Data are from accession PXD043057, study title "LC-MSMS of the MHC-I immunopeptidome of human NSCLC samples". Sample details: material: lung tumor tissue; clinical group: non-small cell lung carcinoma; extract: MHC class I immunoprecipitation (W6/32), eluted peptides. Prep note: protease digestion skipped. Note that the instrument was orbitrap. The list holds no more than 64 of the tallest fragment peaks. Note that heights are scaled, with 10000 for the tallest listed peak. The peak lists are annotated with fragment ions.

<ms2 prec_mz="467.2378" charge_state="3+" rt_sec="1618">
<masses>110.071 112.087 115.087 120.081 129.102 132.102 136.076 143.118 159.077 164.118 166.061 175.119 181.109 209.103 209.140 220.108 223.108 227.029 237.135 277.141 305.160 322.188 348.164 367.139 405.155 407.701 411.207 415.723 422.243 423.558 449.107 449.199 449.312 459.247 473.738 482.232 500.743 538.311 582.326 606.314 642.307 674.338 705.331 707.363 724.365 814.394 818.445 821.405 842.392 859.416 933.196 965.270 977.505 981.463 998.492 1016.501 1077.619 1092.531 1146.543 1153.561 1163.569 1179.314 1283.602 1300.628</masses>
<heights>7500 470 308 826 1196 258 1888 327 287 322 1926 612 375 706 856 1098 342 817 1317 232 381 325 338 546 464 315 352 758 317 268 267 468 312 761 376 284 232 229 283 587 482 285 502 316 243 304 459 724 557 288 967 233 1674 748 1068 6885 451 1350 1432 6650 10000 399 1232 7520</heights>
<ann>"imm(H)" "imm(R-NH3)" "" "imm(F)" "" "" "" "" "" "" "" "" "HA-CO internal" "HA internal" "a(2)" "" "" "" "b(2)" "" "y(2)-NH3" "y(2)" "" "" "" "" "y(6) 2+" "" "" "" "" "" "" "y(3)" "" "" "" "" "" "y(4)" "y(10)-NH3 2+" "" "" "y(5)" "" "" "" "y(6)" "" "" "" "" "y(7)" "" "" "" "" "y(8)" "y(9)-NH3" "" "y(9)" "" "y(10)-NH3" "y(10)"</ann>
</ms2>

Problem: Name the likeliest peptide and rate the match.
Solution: {"VHADRNTFHRF": "99%"}

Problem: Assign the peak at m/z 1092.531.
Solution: It is y(8) at m/z 1092.531: the last 8 residues (DRNTFHRF), charge 1+.

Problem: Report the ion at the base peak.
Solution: m/z 1163.569 represents y(9), namely the last 9 residues (ADRNTFHRF), charge 1+.

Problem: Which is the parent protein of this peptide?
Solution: AMP deaminase 2 (AMPD2, Q01433), residues 423 to 433.